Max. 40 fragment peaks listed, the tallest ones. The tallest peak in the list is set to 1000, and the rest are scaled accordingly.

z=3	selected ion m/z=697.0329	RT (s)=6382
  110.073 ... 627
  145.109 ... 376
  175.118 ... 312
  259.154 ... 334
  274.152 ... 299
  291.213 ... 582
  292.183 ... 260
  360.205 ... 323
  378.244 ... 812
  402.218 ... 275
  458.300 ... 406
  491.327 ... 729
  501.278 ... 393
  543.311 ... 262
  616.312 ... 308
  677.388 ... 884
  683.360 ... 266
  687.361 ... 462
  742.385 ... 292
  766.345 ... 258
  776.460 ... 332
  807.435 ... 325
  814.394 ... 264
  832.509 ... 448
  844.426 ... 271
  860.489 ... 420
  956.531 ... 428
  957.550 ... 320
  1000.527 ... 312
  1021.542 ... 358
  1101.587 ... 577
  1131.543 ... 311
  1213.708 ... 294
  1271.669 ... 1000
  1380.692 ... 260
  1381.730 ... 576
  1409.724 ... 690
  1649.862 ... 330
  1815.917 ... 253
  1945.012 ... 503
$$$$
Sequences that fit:
* [iTRAQ4plex]-EQVFGLDREGIQDIAVR (99%)
Chemical formula: C88[13C]3H149N26[15N]O29 | Theoretical neutral mass: 2088.1086 Da | Share of listed intensity explained: 24% | Bonds covered: 8 of 16 | Order not shown by the fragments: F4-L6, D7-R8, E9-D13, I14-A15
Fragment ions: 145.11: tag ion; 175.12: y1; 274.15: b1; 402.22: b2; 458.30: y4; 501.28: b3; 687.36: b5-H2O; 1000.53: y9; 1271.67: y11; 1815.92: b15

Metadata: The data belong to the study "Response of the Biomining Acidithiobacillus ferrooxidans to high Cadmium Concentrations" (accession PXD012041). Source organism: Acidithiobacillus ferrooxidans ATCC 53993. Experimental condition: strain: ATCC 53993; material: cells; itraq mix: control (114), adapted to 100 mM CdSO4 (115), 60 min shock in 75 mM CdSO4 (116). Proteins were proteolysed with trypsin. Mass spectrometer used: TripleTOF 5600.